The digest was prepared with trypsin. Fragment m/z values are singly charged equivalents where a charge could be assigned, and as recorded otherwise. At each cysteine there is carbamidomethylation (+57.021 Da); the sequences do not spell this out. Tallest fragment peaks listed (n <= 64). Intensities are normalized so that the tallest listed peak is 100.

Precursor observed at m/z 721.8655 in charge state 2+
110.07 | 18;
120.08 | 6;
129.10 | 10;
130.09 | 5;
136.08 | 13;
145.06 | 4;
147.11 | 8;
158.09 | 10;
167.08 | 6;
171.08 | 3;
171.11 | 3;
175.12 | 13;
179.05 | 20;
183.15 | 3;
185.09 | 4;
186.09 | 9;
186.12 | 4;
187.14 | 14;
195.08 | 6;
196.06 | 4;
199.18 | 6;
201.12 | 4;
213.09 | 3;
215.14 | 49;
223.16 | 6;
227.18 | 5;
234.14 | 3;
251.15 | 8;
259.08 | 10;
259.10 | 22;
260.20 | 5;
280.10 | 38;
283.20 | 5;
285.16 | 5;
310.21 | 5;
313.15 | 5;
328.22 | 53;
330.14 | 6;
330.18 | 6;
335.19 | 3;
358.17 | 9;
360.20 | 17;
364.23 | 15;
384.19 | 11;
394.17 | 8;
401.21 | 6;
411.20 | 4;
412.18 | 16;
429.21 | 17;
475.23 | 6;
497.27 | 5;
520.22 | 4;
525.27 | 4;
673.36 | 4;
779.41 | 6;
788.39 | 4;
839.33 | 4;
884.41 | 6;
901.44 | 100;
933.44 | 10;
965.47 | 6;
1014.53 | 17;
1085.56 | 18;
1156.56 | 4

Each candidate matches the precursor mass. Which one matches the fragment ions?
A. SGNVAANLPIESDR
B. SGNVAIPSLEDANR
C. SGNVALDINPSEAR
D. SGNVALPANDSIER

The answer is B, SGNVAIPSLEDANR.

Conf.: 0.99
Assignments: 175.12 y1+; 360.20 y3+; 475.23 y4+; 901.44 y8+; 1014.53 y9+; 1085.56 y10+; 145.06 b2+; 259.10 b3+; 358.17 b4+; 429.21 b5+; 158.09 y1-NH3+; 884.41 y8-NH3+; 411.20 b5-H2O+; 412.18 b5-NH3+; 525.27 b6-NH3+; 330.18 a4+; 401.21 a5+; 285.16 int NVA